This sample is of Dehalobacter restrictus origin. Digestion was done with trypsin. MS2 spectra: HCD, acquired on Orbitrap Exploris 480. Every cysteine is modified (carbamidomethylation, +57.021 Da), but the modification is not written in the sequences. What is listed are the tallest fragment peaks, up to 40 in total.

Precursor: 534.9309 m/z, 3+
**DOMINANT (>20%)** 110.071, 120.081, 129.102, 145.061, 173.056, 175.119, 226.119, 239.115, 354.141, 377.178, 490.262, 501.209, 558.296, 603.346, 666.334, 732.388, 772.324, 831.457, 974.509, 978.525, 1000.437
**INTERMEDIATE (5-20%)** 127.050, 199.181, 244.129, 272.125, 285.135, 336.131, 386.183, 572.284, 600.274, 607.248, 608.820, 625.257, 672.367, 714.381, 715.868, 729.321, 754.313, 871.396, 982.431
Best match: N[+0.9840]GVDTHFVELLSDR
Probability correct: 0.98
Alternative assignments: none found
Modifications: deamidation on N1 | Chemical formula: C69H107N19O25 | Mass error: +1.4 ppm | Matched intensity: 88% | Bonds covered: 11 of 13 | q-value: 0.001 | Order not fixed by the main ion series: N1-G2, S12-D13
Labelled peaks:
m/z 175.119: y(1)
m/z 377.178: y(3)
m/z 490.262: y(4)
m/z 603.346: y(5)
m/z 732.388: y(6)
m/z 831.457: y(7)
m/z 978.525: y(8)
m/z 558.296: y(9)++
m/z 608.820: y(10)++
m/z 666.334: y(11)++
m/z 715.868: y(12)++
m/z 173.056: b(2)
m/z 272.125: b(3)
m/z 625.257: b(6)
m/z 772.324: b(7)
m/z 871.396: b(8)
m/z 1000.437: b(9)
m/z 714.381: y(6)-H2O
m/z 607.248: b(6)-H2O
m/z 754.313: b(7)-H2O
m/z 982.431: b(9)-H2O
m/z 145.061: a(2)
m/z 244.129: a(3)
m/z 239.115: int. TH
m/z 285.135: int. HF
m/z 336.131: int. DTH-H2O
m/z 354.141: int. DTH
m/z 386.183: int. THF
m/z 501.209: int. DTHF
m/z 110.071: imm(H)
m/z 120.081: imm(F)